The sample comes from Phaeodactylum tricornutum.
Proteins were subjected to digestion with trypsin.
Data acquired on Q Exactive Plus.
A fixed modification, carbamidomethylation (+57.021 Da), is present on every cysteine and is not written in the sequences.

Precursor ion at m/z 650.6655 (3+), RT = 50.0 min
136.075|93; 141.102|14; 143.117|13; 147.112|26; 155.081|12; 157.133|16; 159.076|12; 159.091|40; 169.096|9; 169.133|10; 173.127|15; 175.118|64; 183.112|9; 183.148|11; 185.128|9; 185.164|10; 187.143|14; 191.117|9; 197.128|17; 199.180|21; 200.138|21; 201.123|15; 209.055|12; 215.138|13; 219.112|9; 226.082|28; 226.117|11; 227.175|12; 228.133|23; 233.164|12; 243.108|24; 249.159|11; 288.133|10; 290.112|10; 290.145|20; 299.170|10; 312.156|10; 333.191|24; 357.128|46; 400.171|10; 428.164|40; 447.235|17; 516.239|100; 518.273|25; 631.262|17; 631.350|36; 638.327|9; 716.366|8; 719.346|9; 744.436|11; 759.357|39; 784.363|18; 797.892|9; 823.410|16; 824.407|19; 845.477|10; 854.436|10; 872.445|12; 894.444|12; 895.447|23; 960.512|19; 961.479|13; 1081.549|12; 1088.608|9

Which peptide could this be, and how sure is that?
{"NQLNNDYKDTILANWK": "99%"}

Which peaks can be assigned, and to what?
136.075 -> immonium Y, 147.112 -> y1, 159.091 -> immonium W, 226.082 -> b2-NH3, 243.108 -> b2, 299.170 -> internal LAN, 333.191 -> y2, 447.235 -> y3, 518.273 -> y4, 631.350 -> y5, 744.436 -> y6, 797.892 -> y13++, 845.477 -> y7, 854.436 -> y14++, 960.512 -> y8, 1088.608 -> y9